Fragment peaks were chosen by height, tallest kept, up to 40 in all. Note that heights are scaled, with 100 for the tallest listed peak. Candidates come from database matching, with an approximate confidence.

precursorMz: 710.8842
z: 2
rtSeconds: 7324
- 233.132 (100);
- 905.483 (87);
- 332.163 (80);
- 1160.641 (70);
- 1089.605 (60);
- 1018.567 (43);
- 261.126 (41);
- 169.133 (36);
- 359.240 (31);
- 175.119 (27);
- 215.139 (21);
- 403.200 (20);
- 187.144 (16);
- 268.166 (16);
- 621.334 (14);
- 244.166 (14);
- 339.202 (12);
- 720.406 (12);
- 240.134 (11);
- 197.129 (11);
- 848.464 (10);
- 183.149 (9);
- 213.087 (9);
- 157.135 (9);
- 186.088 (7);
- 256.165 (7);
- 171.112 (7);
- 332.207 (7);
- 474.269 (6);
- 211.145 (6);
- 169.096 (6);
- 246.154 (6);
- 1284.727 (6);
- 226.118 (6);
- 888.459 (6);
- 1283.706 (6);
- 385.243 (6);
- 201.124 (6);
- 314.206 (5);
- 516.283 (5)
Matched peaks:
171.112: internal LG
175.119: y1
186.088: internal GQ
197.129: b2-CH4SO
233.132: a2
246.154: y2
256.165: internal IAA
261.126: b2
268.166: b3-CH4SO
332.163: b3
339.202: b4-CH4SO
359.240: y3
403.200: b4
474.269: y4
516.283: b5
621.334: y5
720.406: y6
848.464: y7
888.459: y8-NH3
905.483: y8
1018.567: y9
1089.605: y10
1160.641: y11
Match: M(ox)IAALGQVFDLAR, 99%
Modified residues: oxidation on M1
Monoisotopic mass: 1419.7544 Da
Bonds covered: 11 of 12
Precursor neutral mass: 1419.754 Da

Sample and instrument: The sample was sourced from Cupriavidus metallidurans CH34. The sample: medium: Tris-buffered mineral salt medium with sodium gluconate. Cleavage enzyme: trypsin. Peptides were fragmented with HCD and the spectra were recorded on Orbitrap Exploris 480.